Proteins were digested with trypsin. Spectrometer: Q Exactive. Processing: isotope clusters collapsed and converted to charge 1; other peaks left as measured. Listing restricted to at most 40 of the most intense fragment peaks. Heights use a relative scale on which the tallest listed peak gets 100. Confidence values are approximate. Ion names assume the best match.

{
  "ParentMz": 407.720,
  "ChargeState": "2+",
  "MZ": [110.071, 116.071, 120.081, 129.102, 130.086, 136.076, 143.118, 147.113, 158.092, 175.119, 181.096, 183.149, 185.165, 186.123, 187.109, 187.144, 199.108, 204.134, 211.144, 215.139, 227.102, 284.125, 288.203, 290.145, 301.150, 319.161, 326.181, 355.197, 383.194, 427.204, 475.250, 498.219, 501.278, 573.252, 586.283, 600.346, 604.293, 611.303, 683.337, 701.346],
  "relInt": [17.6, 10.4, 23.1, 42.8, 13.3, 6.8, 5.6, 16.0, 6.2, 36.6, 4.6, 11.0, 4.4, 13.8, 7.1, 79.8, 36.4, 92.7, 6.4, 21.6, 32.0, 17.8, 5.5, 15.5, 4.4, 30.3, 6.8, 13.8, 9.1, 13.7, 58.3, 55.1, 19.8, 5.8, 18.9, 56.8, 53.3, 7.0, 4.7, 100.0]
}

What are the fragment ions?
y1-H2O (129.102) | y1-NH3 (130.086) | y1 (147.113) | a2 (183.149) | y2-H2O (186.123) | y2-NH3 (187.109) | int. PE-CO (199.108) | y2 (204.134) | b2 (211.144) | int. PE (227.102) | int. PEG (284.125) | y3-H2O (301.150) | y3 (319.161) | int. PEGV (383.194) | y5 (475.250) | int. PEGVD (498.219) | y6-H2O (586.283) | y6 (604.293) | b6 (611.303) | y7-H2O (683.337) | y7 (701.346)

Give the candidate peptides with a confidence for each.
  IPEGVDGK - 99%